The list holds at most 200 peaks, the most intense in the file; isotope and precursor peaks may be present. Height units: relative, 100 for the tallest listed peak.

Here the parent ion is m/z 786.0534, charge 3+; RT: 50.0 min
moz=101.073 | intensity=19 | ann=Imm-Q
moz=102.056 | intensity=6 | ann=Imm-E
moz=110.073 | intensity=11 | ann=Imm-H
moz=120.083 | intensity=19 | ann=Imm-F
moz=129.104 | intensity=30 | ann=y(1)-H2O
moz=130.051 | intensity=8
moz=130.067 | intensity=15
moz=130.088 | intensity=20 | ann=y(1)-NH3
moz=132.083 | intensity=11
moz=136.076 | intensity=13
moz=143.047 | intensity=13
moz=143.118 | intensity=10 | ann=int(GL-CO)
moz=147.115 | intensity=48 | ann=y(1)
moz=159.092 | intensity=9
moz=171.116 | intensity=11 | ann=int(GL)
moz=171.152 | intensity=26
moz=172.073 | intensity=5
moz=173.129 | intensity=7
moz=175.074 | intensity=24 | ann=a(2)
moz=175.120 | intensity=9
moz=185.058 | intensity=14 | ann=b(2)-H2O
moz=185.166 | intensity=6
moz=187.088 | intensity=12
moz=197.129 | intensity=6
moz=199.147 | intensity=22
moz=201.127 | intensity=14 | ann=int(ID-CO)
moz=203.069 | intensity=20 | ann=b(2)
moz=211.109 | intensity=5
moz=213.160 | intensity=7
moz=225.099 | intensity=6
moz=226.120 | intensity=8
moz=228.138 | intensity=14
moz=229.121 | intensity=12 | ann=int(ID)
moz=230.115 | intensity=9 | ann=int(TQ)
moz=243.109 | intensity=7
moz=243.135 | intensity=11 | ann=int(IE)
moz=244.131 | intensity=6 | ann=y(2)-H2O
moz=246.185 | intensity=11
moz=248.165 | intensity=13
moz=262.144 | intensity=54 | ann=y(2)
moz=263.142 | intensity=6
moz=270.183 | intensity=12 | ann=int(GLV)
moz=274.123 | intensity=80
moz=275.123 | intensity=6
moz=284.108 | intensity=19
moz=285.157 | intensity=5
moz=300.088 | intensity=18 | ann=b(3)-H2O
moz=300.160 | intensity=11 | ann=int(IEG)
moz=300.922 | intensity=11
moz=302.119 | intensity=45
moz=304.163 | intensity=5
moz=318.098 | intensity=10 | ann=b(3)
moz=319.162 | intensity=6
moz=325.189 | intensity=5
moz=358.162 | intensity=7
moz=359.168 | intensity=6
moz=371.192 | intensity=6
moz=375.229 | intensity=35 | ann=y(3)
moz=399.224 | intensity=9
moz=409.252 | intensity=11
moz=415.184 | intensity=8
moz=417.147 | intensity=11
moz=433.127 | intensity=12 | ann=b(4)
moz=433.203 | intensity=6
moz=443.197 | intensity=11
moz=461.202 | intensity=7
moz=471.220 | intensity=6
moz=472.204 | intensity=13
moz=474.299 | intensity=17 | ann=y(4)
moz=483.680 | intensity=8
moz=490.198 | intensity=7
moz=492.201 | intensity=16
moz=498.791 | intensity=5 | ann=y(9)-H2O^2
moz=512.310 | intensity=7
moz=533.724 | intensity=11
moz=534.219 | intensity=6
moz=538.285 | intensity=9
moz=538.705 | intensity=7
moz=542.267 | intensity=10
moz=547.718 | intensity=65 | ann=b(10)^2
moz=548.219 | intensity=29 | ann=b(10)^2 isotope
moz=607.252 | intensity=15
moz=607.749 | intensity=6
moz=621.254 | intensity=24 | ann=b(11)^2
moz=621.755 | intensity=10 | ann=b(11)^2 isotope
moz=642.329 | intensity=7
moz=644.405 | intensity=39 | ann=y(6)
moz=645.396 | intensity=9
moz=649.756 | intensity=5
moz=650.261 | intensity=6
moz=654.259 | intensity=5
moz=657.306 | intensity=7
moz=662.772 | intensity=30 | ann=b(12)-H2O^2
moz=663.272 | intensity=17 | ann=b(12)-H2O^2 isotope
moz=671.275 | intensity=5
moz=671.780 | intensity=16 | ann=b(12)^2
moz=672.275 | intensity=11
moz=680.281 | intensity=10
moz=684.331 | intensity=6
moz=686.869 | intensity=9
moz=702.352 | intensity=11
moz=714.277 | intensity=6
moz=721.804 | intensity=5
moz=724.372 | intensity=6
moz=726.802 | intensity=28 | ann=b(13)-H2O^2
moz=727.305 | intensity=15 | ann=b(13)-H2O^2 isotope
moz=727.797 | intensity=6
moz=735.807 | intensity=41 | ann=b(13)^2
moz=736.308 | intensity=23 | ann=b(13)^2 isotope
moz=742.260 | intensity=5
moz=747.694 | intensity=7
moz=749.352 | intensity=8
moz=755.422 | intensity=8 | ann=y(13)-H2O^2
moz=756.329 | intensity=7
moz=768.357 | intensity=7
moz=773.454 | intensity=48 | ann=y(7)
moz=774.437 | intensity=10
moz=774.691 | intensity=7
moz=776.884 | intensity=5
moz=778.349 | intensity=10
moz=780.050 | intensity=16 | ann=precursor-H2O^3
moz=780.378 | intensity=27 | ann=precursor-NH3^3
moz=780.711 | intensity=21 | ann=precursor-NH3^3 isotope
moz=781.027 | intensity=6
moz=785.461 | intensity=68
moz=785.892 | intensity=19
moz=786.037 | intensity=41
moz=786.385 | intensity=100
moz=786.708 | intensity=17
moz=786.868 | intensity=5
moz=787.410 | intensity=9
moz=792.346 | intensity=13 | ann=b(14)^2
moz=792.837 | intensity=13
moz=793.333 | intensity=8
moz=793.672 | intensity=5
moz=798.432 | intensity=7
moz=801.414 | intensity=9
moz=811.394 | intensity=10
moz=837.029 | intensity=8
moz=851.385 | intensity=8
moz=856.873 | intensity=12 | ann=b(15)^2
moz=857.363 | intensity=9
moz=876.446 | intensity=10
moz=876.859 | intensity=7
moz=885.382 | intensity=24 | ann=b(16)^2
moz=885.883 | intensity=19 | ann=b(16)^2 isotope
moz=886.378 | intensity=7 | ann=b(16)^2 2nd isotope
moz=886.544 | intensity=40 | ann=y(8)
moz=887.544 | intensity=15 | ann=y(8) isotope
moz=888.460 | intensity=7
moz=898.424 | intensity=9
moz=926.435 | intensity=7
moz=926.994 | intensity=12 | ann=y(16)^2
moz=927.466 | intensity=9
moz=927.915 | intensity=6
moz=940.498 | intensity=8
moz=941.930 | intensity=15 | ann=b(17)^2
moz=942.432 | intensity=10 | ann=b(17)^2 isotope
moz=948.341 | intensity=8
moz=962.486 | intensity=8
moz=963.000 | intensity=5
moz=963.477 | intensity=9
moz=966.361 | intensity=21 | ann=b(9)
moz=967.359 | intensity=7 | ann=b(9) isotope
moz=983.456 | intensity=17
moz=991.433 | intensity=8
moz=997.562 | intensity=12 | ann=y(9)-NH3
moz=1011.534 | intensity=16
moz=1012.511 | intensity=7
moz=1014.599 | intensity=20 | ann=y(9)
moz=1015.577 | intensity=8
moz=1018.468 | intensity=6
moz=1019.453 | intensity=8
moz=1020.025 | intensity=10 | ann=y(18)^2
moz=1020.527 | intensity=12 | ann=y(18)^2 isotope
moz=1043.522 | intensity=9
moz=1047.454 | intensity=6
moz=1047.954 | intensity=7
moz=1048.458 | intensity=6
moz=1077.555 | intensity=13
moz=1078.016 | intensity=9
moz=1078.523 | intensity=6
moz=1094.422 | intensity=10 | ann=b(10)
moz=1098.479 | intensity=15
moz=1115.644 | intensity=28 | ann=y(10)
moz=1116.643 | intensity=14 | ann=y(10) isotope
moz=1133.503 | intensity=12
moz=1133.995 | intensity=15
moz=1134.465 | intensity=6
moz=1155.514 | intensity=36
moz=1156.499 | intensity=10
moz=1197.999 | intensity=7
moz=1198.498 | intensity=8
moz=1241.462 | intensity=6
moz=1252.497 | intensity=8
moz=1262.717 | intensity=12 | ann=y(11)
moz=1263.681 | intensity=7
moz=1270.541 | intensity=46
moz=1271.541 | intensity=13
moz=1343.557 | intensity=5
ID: DSDDATHSHQFTQIEGLVIDK [near certain]
Chemical formula: C100H154N28O38; Error: +17.2 ppm; Explained intensity: 44%; Cleavages seen: 16 of 20; Neutral mass: 2355.138 Da

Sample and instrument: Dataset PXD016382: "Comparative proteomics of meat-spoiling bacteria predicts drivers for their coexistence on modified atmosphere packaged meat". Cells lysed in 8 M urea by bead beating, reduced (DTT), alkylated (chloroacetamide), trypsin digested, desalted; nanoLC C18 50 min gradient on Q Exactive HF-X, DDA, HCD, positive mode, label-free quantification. Experimental condition: material: bacterial cells; medium: meat simulation medium; time: exponential growth phase. Proteolysis: trypsin. MS instrument: Q Exactive HF-X | fragmentation: HCD.